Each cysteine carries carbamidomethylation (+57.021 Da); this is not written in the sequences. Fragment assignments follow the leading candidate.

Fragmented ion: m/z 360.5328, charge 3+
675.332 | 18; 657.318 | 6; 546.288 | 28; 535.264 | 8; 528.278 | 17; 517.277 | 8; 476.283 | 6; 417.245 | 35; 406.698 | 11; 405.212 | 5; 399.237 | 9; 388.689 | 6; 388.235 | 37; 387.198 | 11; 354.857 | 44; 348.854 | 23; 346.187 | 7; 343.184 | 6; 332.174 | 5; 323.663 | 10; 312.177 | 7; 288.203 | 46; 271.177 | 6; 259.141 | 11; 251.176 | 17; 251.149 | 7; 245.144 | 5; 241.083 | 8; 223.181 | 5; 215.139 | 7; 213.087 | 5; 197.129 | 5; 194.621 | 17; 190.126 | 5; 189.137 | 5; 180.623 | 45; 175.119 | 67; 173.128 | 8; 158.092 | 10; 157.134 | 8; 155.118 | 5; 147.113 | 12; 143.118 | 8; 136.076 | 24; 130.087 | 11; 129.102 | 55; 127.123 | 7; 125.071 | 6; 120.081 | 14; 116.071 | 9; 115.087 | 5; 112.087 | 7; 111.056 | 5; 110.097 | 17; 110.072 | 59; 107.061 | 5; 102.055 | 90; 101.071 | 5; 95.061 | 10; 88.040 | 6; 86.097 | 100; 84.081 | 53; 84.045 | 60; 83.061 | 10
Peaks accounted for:
immonium E-H2O 84.045
immonium K-NH3 84.081
immonium L/I 86.097
immonium E 102.055
immonium H 110.072
immonium R-NH3 112.087
a1+ 127.123
b1+ 155.118
y1-NH3+ 158.092
y1+ 175.119
b3-NH3++ 194.621
int. LH 251.149
b2-NH3+ 251.176
b4-NH3++ 259.141
y2-NH3+ 271.177
y2+ 288.203
b5-NH3++ 323.663
b5++ 332.174
parent-NH3+++ 354.857
b3-NH3+ 388.235
y3-H2O+ 399.237
y6++ 406.698
y3+ 417.245
b4-NH3+ 517.277
y4-H2O+ 528.278
y4+ 546.288
y5-H2O+ 657.318
y5+ 675.332
ID: [Delta:H(2)C(2)]-KLHEEELR 0.75
Precursor neutral mass: 1078.577 Da

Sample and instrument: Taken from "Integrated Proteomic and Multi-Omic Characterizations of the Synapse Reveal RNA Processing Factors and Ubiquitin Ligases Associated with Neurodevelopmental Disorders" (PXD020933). Species listed for the study: Homo sapiens and Mus musculus. The sample: strain: hiPSC-derived induced neurons; material: induced neurons; time: 3 weeks; extract: postsynaptic density fraction. The enzyme used for digestion was trypsin. Which instrument and fragmentation? Q Exactive and HCD.